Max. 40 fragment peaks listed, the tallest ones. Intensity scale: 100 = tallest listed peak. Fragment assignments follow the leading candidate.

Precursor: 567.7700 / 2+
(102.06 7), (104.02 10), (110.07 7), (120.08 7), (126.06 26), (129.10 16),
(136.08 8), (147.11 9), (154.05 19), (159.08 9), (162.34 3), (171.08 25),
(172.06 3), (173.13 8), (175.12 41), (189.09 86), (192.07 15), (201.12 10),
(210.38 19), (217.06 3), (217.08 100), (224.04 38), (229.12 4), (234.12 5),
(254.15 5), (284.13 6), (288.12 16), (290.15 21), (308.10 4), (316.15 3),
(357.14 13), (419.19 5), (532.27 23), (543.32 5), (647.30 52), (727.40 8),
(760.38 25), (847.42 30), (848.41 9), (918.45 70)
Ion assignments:
y1 175.12
y2 290.15
y3 419.19
y4 532.27
y5 647.30
y6 760.38
y7 847.42
y8 918.45
b2 217.08
b3 288.12
b4-H2O 357.14
a2 189.09
AS internal 159.08
SI-CO internal 173.13
SI internal 201.12
ID internal 229.12
imm(E) 102.06
Assignment: SEASIDLEDR
Posterior probability: 0.99
Mods: none | Monoisotopic mass: 1133.5200 Da | Mass error: +4.8 ppm | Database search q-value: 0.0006 | Source protein: D-alanine aminotransferase (dat, O07597) | Location: 13-22 | Measured neutral mass: 1133.525 Da | Stretches of unproven order: S1-E2

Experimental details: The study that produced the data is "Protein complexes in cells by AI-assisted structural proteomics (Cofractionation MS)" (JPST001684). The analysed material came from Bacillus subtilis subsp. subtilis str. 168. Digest: trypsin. Tandem mass spectra were obtained on Q Exactive.